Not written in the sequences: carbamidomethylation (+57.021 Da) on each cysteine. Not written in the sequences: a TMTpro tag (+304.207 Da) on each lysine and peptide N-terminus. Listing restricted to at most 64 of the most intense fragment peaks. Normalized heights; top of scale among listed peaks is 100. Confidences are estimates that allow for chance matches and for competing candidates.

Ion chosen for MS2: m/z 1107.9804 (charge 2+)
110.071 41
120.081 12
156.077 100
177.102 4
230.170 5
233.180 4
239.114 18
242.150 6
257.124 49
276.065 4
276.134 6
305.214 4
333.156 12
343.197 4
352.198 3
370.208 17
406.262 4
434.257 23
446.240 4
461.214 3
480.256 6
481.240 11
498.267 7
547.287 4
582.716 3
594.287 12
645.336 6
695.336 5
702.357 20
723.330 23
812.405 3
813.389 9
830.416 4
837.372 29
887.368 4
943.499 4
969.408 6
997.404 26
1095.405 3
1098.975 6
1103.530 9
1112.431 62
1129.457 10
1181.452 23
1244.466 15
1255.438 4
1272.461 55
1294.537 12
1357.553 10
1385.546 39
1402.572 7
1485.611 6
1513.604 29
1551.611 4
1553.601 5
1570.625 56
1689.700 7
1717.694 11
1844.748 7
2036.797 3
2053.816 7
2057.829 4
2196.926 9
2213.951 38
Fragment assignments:
y1	156.077
y2	257.124
y3	370.208
y4	498.267
y5	645.336
y6	702.357
y7	830.416
y8	943.499
y9	1103.530
b1	434.257
b2	594.287
b3	723.330
b4	837.372
b5	997.404
b6	1112.431
b7	1272.461
b8	1385.546
b9	1513.604
b10	1570.625
b11	1717.694
y2-H2O	239.114
y3-H2O	352.198
y4-H2O	480.256
y4-NH3	481.240
y7-H2O	812.405
y7-NH3	813.389
b6-NH3	1095.405
b7-NH3	1255.438
b10-NH3	1553.601
a1	406.262
a3	695.336
a5	969.408
a7	1244.466
a8	1357.553
a9	1485.611
a11	1689.700
precursor-H2O++	1098.975
int. LQ	242.150
int. CD	276.065
int. FQ	276.134
int. QGF	333.156
int. QLT	343.197
int. LQGF	446.240
int. QGFQ	461.214
immonium H	110.071
immonium F	120.081
tag ion	305.214
Match: ECENCDCLQGFQLTH (confidence 0.99)
Modifications: only the fixed ones; Elemental formula: C84[13C]7H140N24[15N]2O32S3; Precursor error: -0.1 ppm; Matched intensity: 84%; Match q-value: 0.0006; Organism: Rattus norvegicus

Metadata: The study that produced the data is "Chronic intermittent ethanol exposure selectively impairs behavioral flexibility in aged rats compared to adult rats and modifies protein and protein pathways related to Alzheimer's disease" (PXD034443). Organism(s): Rattus norvegicus. Experimental condition: material: hippocampus; time: aged (70 weeks old at start); tmt mix: ethanol gavage and water gavage rats; fraction: 12. The protease here was trypsin. For these measurements the instrument was Q Exactive HF.